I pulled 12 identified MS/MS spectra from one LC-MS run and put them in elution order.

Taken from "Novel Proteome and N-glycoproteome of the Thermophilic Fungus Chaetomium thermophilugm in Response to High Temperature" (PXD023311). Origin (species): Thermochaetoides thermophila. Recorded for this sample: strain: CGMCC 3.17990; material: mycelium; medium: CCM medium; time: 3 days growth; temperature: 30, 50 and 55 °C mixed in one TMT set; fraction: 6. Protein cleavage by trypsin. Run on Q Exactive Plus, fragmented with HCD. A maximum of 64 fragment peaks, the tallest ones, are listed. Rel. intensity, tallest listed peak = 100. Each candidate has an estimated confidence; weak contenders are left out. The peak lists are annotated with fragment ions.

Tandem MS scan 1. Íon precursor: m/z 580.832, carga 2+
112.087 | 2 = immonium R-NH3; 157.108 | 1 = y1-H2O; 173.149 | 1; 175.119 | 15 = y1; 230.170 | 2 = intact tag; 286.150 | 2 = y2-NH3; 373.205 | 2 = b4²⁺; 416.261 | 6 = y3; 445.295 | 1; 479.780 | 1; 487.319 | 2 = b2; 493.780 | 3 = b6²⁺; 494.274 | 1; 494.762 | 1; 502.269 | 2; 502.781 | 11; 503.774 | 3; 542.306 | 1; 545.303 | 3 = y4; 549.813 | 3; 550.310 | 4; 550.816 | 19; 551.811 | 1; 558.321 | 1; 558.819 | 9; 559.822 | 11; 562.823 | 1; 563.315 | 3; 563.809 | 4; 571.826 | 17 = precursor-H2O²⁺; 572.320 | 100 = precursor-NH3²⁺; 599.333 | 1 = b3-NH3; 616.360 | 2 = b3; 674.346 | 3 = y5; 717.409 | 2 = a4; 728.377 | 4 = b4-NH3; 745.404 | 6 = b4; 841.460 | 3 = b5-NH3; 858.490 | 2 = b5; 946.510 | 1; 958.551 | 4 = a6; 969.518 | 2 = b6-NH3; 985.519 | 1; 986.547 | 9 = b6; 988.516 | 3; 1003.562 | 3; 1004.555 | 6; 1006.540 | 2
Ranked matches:
1. [+229.1629]-TREEIQR: 0.98

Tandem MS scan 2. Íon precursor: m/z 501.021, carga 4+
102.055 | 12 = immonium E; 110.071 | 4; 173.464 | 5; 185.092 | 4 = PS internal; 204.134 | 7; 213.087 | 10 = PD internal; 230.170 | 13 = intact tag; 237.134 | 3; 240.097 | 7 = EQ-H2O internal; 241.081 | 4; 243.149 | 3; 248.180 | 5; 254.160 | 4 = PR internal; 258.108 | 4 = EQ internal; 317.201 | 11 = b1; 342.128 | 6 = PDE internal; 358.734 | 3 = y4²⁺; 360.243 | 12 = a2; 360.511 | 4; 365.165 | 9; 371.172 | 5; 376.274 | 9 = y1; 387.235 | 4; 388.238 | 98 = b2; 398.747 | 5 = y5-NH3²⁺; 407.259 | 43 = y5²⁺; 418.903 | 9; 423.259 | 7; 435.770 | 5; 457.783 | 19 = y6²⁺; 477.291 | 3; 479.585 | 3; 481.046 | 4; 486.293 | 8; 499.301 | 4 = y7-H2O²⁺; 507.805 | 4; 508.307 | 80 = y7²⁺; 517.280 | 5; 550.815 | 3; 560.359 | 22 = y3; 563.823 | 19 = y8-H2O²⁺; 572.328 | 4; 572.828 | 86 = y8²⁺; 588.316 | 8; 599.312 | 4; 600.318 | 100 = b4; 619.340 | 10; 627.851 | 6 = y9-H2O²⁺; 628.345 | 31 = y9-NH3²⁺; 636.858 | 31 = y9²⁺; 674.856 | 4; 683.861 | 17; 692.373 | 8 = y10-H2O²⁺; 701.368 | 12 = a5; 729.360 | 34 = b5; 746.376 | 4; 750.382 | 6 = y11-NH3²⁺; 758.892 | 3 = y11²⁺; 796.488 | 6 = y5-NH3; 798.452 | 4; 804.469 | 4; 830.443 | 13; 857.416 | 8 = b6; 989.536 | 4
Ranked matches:
1. [+229.1629]-SAPDEQETTPRPSK[+229.1629]: 0.99

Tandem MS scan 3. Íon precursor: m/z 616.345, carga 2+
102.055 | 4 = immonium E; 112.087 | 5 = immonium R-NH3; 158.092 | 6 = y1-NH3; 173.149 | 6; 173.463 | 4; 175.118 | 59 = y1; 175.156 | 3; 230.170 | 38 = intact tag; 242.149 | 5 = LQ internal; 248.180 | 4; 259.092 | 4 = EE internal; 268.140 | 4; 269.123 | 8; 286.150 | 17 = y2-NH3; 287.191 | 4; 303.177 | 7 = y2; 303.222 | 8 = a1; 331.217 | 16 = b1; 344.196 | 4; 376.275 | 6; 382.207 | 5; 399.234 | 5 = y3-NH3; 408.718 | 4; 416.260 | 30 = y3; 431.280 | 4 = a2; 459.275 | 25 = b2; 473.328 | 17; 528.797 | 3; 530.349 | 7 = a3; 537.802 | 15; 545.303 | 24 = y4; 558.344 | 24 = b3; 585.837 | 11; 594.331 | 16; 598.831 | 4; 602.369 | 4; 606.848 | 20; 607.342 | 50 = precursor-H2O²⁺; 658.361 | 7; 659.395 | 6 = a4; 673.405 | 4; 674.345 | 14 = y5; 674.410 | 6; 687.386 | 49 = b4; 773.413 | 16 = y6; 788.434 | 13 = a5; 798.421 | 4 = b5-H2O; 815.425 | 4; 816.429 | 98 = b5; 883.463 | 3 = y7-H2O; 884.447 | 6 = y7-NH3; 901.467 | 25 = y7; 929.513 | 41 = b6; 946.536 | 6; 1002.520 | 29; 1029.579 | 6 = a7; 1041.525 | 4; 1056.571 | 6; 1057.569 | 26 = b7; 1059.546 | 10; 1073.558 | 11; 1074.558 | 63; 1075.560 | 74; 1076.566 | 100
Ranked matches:
1. [+229.1629]-TQVEELQR: 0.99

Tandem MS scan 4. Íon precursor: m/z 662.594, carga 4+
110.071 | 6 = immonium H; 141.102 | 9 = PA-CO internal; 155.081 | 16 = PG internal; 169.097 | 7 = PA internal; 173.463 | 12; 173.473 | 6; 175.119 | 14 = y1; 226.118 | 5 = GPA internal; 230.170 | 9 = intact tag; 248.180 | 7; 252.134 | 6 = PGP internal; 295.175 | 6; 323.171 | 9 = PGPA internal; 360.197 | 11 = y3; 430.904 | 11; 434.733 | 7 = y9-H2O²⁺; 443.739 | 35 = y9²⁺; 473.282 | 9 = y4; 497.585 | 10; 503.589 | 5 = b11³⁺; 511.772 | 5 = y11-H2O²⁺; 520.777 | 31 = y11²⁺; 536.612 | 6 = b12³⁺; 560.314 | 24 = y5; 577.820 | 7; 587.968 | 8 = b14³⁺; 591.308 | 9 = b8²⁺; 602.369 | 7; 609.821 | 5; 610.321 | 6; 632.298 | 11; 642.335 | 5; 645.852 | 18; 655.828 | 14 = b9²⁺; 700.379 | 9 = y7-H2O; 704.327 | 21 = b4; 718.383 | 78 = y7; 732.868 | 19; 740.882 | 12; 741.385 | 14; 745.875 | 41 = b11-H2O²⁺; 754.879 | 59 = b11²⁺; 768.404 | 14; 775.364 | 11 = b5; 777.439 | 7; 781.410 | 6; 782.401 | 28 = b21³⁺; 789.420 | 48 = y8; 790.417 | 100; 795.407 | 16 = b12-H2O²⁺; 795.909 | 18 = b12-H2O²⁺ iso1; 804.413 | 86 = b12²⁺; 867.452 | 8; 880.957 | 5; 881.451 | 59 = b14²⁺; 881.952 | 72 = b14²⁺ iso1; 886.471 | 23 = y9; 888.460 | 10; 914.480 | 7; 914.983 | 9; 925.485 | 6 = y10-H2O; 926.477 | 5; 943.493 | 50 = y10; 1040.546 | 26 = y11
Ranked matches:
1. [+229.1629]-ETEDAIHREPTVPGPAGTSIGQR: 0.99

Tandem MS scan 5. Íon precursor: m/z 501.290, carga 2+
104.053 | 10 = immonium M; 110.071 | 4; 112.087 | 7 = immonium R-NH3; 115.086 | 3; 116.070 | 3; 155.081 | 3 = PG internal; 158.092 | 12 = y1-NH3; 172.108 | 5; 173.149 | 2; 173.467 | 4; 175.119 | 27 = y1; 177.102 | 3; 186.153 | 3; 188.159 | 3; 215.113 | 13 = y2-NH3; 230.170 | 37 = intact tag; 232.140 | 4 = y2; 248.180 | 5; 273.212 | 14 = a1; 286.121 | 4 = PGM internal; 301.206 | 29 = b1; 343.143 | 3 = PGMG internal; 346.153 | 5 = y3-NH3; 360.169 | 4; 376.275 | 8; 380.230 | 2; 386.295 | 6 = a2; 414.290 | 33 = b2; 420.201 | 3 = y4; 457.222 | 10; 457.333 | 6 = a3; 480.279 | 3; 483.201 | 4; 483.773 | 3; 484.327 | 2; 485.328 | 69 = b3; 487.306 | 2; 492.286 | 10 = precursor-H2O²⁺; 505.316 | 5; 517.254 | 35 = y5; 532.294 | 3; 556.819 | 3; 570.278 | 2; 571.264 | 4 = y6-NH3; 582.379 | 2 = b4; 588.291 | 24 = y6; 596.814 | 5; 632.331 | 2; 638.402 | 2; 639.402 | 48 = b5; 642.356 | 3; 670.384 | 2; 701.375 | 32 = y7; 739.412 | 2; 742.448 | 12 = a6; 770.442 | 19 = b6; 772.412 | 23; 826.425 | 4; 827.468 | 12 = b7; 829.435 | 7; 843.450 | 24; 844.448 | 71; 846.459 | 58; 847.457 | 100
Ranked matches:
1. [+229.1629]-ALAPGMGR: 0.99

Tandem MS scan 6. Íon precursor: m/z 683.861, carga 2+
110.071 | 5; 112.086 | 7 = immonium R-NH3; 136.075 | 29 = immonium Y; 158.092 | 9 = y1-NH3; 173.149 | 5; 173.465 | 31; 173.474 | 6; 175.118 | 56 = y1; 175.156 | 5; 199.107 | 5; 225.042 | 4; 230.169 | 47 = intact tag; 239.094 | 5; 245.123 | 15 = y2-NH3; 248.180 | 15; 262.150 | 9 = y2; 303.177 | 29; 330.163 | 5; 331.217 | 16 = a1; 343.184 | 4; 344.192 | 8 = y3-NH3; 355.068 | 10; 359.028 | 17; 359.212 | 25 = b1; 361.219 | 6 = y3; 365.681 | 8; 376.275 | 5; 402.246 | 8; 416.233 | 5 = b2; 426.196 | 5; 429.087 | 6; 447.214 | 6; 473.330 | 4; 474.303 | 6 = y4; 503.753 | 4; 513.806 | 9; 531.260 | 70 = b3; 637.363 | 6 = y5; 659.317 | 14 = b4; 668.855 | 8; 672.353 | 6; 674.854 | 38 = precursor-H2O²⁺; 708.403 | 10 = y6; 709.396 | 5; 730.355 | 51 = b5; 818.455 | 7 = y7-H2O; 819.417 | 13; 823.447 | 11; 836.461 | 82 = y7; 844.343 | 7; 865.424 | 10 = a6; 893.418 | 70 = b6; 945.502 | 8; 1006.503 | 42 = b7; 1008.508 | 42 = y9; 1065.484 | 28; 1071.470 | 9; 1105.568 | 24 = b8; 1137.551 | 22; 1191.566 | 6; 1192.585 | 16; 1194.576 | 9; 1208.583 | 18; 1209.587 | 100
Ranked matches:
1. [+229.1629]-EGDQAYLVSR: 0.99

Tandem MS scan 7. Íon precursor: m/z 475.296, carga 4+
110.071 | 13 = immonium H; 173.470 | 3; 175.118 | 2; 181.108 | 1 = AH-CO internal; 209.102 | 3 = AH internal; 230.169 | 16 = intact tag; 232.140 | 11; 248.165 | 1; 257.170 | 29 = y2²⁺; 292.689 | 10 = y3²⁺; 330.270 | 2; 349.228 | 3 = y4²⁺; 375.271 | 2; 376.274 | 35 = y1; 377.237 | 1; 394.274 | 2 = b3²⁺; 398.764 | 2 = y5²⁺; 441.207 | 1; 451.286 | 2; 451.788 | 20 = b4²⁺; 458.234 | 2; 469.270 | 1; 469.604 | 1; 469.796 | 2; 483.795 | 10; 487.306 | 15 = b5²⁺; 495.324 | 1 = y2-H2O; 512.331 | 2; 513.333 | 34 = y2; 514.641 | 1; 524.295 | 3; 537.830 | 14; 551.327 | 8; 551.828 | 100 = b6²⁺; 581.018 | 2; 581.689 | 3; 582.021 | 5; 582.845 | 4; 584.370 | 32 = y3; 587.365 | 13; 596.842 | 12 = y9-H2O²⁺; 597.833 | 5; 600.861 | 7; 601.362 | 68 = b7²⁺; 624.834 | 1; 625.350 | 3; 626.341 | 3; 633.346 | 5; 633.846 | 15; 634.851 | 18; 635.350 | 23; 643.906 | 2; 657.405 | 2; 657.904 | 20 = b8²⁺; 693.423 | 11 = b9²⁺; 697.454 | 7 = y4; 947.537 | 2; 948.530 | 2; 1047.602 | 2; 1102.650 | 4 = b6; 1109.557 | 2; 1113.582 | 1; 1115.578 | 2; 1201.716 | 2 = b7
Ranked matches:
1. [+229.1629]-TK[+229.1629]VDAEVIAHK[+229.1629]: 0.99

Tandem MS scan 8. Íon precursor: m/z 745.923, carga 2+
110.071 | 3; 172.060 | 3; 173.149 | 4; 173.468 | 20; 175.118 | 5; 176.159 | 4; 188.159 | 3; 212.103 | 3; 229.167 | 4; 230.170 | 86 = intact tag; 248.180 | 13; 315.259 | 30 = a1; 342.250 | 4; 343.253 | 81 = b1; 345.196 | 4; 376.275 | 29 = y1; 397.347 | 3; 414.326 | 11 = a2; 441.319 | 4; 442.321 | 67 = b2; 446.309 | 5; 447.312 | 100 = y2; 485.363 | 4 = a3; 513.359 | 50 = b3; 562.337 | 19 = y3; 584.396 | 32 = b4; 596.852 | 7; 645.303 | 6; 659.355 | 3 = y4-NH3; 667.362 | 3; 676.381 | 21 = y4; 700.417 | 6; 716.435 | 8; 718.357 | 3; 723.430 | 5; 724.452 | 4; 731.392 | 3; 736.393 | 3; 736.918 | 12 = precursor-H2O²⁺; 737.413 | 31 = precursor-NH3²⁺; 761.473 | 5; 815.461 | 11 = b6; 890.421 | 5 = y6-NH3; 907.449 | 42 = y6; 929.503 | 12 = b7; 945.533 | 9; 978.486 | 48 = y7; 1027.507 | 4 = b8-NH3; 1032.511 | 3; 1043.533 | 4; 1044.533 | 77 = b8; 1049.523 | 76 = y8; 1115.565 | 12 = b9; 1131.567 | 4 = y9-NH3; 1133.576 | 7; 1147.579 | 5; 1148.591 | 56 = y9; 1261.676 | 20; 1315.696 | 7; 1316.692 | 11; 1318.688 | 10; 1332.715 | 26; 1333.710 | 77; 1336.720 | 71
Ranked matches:
1. [+229.1629]-LVAAC[+57.0215]ANDAK[+229.1629]: 0.99

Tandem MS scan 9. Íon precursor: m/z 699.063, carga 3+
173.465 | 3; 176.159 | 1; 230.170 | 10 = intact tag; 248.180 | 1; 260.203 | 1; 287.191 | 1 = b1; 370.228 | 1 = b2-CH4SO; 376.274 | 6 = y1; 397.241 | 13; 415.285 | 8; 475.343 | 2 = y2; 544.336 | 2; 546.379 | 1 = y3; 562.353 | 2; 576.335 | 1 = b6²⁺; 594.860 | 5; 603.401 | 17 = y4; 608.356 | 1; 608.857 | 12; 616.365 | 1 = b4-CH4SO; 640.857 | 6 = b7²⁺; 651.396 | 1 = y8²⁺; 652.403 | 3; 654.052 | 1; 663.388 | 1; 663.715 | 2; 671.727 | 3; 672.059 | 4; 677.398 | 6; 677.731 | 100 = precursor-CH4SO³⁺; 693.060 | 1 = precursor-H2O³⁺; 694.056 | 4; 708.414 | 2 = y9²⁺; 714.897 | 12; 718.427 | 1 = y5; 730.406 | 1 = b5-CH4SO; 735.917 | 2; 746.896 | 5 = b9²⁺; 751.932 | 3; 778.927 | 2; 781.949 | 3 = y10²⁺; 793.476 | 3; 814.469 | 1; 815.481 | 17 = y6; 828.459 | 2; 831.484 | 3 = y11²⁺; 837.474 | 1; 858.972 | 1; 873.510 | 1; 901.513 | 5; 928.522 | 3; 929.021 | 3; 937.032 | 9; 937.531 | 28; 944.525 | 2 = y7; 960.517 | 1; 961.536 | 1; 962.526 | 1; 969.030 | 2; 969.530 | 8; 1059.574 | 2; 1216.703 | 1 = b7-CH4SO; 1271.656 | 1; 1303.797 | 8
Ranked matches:
1. [+229.1629]-GM[+15.9949]VFNK[+229.1629]EPDGAVK[+229.1629]: 0.99

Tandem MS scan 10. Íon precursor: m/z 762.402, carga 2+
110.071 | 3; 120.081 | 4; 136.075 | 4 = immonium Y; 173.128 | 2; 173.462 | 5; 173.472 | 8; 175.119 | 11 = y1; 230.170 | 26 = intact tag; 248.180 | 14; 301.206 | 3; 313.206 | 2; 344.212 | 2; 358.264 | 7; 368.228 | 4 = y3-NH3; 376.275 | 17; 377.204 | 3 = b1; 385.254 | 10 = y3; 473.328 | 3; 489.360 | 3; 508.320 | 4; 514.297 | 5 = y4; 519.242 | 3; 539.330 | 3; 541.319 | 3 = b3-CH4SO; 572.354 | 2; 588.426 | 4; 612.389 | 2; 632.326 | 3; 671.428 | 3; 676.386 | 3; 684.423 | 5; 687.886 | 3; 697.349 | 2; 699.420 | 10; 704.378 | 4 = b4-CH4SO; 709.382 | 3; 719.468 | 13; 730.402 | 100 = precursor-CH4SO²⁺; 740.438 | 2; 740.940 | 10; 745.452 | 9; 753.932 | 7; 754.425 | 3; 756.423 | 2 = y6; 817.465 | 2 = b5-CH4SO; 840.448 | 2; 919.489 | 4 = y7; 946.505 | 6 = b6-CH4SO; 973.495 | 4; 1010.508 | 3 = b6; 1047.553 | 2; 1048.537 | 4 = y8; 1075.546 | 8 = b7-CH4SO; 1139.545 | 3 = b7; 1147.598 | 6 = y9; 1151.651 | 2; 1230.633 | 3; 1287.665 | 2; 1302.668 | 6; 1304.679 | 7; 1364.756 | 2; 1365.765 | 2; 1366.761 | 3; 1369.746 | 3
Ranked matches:
1. [+229.1629]-M[+15.9949]VEYLEEPLR: 0.90

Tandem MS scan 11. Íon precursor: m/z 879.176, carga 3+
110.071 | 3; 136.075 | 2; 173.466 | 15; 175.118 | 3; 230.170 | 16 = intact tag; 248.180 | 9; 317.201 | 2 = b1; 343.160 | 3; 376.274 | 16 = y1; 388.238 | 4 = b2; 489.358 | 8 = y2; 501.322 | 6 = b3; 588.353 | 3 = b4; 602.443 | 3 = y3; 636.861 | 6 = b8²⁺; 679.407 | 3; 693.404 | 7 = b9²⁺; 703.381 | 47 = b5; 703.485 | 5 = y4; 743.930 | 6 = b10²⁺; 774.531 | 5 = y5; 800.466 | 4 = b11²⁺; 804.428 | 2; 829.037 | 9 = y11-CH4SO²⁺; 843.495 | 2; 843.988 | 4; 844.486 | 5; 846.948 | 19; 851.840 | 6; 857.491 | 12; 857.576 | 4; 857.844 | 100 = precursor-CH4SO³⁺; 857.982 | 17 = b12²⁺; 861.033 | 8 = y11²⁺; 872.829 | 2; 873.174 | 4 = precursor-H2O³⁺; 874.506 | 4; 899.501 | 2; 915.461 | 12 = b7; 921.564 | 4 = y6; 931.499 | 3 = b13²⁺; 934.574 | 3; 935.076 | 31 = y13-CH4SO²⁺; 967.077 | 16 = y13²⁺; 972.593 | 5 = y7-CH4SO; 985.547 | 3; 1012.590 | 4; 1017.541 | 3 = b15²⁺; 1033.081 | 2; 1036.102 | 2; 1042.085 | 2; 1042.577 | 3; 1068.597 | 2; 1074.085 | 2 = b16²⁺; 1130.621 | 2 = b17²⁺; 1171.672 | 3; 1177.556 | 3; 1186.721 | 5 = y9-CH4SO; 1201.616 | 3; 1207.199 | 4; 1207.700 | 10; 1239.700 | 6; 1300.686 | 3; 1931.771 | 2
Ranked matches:
1. [+229.1629]-SALSDPDK[+229.1629]ITLDM[+15.9949]ATLIK[+229.1629]: 0.99

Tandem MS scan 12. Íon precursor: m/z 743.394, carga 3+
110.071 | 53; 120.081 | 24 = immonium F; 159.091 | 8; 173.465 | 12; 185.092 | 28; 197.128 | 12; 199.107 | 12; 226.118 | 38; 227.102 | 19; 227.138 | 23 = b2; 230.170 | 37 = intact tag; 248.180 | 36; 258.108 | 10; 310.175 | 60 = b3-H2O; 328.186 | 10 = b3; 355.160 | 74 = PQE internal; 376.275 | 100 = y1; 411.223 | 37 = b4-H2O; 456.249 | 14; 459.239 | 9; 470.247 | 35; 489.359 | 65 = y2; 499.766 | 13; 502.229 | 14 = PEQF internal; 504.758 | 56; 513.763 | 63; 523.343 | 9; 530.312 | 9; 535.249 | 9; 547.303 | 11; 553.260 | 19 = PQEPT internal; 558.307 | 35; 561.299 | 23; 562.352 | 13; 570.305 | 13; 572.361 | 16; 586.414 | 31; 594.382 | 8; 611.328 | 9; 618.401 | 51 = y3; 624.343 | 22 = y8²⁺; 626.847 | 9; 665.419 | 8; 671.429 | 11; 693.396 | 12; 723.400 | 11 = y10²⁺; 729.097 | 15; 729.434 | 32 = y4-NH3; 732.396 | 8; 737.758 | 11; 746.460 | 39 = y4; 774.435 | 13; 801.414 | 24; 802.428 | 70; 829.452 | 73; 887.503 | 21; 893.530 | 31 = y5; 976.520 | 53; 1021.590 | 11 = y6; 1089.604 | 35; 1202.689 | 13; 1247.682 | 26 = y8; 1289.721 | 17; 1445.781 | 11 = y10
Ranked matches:
1. [+42.0106]-AITTPQEPTPEQFQELK[+229.1629]: 0.99